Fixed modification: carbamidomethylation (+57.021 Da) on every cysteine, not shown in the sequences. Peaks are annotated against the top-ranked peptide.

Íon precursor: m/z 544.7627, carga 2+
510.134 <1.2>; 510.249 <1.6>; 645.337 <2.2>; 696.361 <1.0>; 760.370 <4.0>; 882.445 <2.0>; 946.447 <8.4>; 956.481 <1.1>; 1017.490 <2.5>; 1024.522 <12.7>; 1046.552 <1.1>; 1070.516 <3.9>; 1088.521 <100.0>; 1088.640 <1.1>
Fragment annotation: 645.337 y4; 760.370 y5; 882.445 y6-CH4SO; 946.447 y6; 1017.490 y7; 1088.521 precursor
Call: AAWDHM(ox)K(hib)K (35%)
Observed mass: 1087.511 Da

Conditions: Species sampled: Mus musculus. The sample: material: kidney. The protein sample was treated with trypsin for digestion. Source instrument: timsTOF Pro. Peaks come from MaxQuant's processed lists, in which most multiply charged fragments are given as 1+.